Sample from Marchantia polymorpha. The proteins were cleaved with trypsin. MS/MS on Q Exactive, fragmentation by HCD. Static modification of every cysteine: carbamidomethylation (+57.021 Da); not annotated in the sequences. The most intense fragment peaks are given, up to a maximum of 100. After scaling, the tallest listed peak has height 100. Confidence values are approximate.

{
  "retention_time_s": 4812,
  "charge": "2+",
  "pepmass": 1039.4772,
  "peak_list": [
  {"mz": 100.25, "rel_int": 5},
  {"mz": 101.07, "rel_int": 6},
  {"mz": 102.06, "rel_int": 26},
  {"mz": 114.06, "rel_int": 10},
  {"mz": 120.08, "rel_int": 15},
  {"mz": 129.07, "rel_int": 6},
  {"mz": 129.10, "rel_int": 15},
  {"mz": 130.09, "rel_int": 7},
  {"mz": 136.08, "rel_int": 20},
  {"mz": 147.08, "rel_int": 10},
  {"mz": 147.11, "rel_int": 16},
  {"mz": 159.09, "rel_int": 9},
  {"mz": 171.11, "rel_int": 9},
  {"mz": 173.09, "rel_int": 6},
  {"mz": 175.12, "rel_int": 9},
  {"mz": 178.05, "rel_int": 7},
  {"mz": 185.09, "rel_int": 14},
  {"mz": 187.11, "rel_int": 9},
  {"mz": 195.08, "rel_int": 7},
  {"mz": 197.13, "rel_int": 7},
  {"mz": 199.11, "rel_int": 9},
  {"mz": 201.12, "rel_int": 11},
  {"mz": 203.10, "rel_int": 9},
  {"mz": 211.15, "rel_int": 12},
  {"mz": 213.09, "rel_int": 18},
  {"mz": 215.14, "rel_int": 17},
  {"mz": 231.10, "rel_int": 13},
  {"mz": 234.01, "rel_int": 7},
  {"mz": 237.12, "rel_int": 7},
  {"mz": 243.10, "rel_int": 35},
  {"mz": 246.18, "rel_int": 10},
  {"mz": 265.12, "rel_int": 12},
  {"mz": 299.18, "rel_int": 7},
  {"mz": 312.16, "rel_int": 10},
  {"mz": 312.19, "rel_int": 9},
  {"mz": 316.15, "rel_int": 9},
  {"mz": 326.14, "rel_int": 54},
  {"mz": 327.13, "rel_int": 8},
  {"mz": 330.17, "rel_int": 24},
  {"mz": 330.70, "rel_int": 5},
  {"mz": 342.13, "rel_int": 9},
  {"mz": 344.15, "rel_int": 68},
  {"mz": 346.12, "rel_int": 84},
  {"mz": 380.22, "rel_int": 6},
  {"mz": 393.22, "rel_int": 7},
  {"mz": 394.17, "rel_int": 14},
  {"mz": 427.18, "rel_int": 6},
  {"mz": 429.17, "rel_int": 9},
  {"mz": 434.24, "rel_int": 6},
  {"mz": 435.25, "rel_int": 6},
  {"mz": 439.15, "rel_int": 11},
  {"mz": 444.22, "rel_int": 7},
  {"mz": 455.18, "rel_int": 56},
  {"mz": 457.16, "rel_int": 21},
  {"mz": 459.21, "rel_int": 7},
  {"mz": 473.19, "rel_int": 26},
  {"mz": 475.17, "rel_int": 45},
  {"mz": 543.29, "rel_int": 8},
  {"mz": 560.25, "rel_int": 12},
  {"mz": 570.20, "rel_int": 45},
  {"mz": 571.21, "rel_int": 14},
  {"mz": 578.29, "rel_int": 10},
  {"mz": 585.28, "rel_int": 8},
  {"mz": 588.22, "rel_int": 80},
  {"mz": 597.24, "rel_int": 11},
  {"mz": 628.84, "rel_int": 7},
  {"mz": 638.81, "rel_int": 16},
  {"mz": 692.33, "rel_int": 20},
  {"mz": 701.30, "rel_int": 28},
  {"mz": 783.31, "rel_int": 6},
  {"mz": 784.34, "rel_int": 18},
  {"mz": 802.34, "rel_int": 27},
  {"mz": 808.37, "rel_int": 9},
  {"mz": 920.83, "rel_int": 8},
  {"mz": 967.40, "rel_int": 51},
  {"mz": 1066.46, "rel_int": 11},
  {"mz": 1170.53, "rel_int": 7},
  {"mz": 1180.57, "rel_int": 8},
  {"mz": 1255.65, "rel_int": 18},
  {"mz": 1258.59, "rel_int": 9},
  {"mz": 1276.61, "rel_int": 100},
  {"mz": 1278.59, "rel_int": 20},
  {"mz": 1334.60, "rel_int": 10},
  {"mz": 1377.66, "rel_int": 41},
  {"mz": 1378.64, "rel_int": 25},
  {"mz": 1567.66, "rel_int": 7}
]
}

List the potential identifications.
1. [Acetyl]-AETEDITPLVCDNGSGMVK (0.99)

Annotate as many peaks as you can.
| m/z | ion |
|---|---|
| 102.06 | Imm-E |
| 114.06 | b1 |
| 129.10 | y1-H2O |
| 130.09 | y1-NH3 |
| 147.11 | y1 |
| 171.11 | TP-CO internal |
| 197.13 | IT-H2O internal |
| 199.11 | TP internal |
| 203.10 | ET-CO internal |
| 211.15 | PL internal |
| 213.09 | ET-H2O internal |
| 215.14 | IT internal |
| 231.10 | ET internal |
| 243.10 | b2 |
| 246.18 | y2 |
| 312.16 | DIT-H2O internal |
| 312.19 | ITP internal |
| 316.15 | a3 |
| 326.14 | b3-H2O |
| 330.17 | DIT internal |
| 344.15 | b3 |
| 346.12 | TED internal |
| 434.24 | y4 |
| 455.18 | b4-H2O |
| 459.21 | TEDI internal |
| 473.19 | b4 |
| 475.17 | ETED internal |
| 570.20 | b5-H2O |
| 578.29 | y6 |
| 588.22 | b5 |
| 638.81 | y12²⁺ |
| 692.33 | y7 |
| 701.30 | b6 |
| 784.34 | b7-H2O |
| 802.34 | b7 |
| 967.40 | y9 |
| 1066.46 | y10 |
| 1258.59 | y12-H2O |
| 1276.61 | y12 |
| 1377.66 | y13 |